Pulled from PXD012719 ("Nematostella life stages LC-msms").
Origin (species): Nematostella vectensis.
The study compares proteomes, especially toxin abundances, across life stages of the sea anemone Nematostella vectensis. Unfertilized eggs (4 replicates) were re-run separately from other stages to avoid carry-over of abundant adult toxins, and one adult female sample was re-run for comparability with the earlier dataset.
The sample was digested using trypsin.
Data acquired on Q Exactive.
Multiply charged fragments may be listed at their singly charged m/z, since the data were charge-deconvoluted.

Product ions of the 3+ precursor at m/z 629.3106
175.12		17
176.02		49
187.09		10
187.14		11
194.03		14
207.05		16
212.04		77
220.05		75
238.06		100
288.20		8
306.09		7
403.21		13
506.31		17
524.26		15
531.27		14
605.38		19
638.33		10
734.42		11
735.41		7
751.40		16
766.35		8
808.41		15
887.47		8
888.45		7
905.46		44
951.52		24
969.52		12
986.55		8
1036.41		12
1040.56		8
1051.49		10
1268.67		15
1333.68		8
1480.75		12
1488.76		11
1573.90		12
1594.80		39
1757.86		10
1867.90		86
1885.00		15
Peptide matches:
  QYNFDRDNVEVAFLR (confidence 99%)
Explained intensity: 18%
Bonds covered: 9 of 14
Source protein: Insulin-degrading enzyme (NEMVEDRAFT_v1g230057, A7SEX7)
Protein's organism: Nematostella vectensis
Peak identities: {"y1": 175.12, "y2": 288.20, "y4": 506.31, "y5": 605.38, "y6": 734.42, "y11": 1333.68, "y12": 1480.75, "y13": 1594.80, "y14": 1757.86, "b8-NH3": 1036.41}